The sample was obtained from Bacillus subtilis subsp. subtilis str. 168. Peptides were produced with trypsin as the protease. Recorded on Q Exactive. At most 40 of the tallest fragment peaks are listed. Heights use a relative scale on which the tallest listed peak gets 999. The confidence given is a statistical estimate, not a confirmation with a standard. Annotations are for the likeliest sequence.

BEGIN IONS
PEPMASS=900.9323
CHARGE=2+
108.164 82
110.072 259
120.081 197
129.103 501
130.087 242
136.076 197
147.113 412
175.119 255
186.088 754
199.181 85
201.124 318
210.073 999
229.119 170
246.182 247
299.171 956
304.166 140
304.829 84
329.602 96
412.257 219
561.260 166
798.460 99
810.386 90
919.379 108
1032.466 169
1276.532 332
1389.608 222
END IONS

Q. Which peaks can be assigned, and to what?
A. {"b3": 299.171, "b2": 186.088, "y11": 1276.532, "internal ID-CO": 201.124, "y1": 175.119, "y12": 1389.608, "b4": 412.257, "internal ID": 229.119, "y9": 1032.466, "y5": 561.260, "y2": 304.166, "y8": 919.379}

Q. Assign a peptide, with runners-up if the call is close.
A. ANLLIDELNDEDAAER
Match confidence: secure

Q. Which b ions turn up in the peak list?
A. b2, b3 and b4.

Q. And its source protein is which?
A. ATP-dependent Clp protease ATP-binding subunit ClpE (clpE, O31673), residues 312 to 327.

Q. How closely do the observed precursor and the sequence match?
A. Since the calculated m/z is 900.9341, the error works out to -2.0 ppm.

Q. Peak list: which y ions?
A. y1, y2, y5, y8, y9, y11 and y12.